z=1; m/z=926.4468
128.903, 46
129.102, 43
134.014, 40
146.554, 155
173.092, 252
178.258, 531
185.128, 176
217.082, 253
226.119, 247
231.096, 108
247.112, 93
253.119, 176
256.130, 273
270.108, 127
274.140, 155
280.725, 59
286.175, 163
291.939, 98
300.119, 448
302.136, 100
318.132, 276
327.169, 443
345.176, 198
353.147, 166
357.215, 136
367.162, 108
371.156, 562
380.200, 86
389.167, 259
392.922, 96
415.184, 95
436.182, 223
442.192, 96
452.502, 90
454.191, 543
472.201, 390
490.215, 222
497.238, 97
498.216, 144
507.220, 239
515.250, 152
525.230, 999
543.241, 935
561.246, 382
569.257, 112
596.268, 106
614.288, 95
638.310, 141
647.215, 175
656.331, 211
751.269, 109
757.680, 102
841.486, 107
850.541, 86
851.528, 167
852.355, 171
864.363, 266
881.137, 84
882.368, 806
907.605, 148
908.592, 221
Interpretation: SETATAIAY (0.99)
Molecular formula: C40H63N9O16; Explained intensity: 32%; Cleavages seen: 5 of 8; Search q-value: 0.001; Observed mass: 925.440 Da; Order not fixed by the main ion series: S1-E2, A6-I7, A8-Y9
Assigned peaks:
- b2, 217.082
- y2, 253.119
- internal TAT-H2O, 256.130
- internal TAT, 274.140
- internal TAI, 286.175
- internal ETA, 302.136
- b3, 318.132
- internal TATA, 345.176
- internal ATAI, 357.215
- b4-H2O, 371.156
- b4, 389.167
- b5-H2O, 472.201
- b5, 490.215
- b6-H2O, 543.241
- b7-H2O, 656.331

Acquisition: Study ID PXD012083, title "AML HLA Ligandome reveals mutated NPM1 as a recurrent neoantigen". Biological source: Homo sapiens. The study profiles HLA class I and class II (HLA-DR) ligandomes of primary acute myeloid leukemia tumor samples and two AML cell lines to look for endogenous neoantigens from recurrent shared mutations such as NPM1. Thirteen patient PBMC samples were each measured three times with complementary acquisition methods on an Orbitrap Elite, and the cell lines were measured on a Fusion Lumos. Conditions of this sample: clinical group: acute myeloid leukemia; extract: HLA-bound peptides (immunoprecipitation). The peptides were measured without protease digestion. Fragmentation was done with HCD.